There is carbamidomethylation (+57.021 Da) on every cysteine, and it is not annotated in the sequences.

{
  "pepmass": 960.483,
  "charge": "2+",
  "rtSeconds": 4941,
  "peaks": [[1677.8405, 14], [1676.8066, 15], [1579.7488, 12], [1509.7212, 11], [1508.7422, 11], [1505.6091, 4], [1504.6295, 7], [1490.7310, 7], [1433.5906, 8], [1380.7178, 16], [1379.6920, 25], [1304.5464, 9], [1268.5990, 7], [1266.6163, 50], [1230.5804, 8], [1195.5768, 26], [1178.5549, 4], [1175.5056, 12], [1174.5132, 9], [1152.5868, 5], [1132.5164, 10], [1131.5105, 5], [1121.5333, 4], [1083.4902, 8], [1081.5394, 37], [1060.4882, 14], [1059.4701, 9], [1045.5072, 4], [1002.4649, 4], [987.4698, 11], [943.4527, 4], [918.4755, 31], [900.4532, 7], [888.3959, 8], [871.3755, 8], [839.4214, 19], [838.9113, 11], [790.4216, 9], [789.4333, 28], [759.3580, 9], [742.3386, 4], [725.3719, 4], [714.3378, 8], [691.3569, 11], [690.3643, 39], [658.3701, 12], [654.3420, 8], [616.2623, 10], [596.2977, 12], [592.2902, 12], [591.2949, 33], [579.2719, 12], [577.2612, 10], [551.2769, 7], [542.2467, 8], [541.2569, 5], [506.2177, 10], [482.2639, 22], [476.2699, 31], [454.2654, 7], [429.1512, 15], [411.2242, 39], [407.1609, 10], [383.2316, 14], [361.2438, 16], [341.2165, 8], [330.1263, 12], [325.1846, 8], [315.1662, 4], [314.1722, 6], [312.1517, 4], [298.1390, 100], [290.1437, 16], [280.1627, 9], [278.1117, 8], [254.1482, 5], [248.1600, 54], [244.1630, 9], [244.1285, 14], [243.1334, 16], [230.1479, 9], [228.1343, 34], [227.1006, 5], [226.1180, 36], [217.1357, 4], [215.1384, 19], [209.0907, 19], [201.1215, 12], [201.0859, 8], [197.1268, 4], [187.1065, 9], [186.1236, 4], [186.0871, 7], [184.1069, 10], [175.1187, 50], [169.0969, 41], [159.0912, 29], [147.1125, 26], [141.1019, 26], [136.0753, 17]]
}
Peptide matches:
1. DKPAELANYEVVDDITK	0.99
PTMs: none | Calculated mass: 1918.9524 Da | Matched intensity: 50% | Bond coverage: 14 of 16 | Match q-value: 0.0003 | Precursor neutral mass: 1918.951 Da
Matched peaks: {"imm. Y": 136.0753, "y1": 147.1125, "b2-H2O": 226.1180, "b2-NH3": 227.1006, "y2-H2O": 230.1479, "b2": 244.1285, "y2": 248.1600, "internal-PAE": 298.1390, "internal-AEL": 314.1722, "internal-VDD": 330.1263, "y3": 361.2438, "internal-PAEL": 411.2242, "y4": 476.2699, "b5": 541.2569, "y5": 591.2949, "internal-PAELAN": 596.2977, "b6": 654.3420, "y6": 690.3643, "b13-NH3++": 714.3378, "b7": 725.3719, "y7": 789.4333, "y15++": 838.9113, "b8": 839.4214, "y8-H2O": 900.4532, "y8": 918.4755, "y9": 1081.5394, "b10": 1131.5105, "y10-NH3": 1178.5549, "y10": 1195.5768, "b11": 1230.5804, "y11": 1266.6163, "y12": 1379.6920, "y13-H2O": 1490.7310, "y13": 1508.7422, "y15": 1676.8066}

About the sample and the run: Experimental condition: organism: human gut metagenome; material: feces. Peptides were produced with trypsin as the protease. Instrument: Q Exactive HF.